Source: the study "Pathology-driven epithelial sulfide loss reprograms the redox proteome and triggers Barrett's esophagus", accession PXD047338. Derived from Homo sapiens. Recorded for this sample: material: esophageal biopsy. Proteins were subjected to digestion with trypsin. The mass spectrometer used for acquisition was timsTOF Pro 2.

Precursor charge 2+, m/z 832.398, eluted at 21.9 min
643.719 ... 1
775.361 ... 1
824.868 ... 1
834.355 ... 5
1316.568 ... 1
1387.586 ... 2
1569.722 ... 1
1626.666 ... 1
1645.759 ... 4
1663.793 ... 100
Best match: unassigned
Neutral mass: 1662.781 Da